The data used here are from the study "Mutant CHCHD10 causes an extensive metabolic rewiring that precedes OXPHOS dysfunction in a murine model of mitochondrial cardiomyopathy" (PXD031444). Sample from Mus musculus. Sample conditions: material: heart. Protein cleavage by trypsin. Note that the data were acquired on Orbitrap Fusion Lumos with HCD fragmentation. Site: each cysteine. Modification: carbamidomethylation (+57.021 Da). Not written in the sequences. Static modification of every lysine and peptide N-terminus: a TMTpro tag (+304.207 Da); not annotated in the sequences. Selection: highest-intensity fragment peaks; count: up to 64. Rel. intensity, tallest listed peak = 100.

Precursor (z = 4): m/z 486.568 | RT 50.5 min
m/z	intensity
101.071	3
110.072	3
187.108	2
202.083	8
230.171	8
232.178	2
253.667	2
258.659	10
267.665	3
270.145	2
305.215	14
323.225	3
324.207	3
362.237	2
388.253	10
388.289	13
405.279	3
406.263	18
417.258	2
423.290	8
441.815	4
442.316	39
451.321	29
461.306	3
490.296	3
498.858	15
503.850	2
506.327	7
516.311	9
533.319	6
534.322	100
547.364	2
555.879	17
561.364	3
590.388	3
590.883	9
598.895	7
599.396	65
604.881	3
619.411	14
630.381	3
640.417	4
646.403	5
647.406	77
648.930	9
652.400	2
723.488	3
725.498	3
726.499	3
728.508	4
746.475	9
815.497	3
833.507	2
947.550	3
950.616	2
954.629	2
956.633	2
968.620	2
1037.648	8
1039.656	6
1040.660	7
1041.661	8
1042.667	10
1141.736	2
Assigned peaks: 101.07 Q immonium | 187.11 internal VS | 202.08 internal SN | 305.22 intact tag | 406.26 b1+ | 442.32 y2++ | 451.32 y1+ | 498.86 y3++ | 506.33 a2+ | 516.31 b2-H2O+ | 534.32 b2+ | 547.36 y4-NH3++ | 555.88 y4++ | 590.39 y5-H2O++ | 590.88 y5-NH3++ | 599.40 y5++ | 619.41 a3+ | 630.38 b3-NH3+ | 640.42 y6-NH3++ | 647.41 b3+ | 648.93 y6++ | 746.48 b4+ | 815.50 b5-H2O+ | 833.51 b5+ | 947.55 b6+
Best hit: TQLVSNLKK, probability 99%
Modified residues: only the fixed ones; Calculated mass: 1942.2397 Da; Matched intensity: 72%; Bonds covered: 8 of 8; Species: Mus musculus; Residues whose order the peaks leave open: none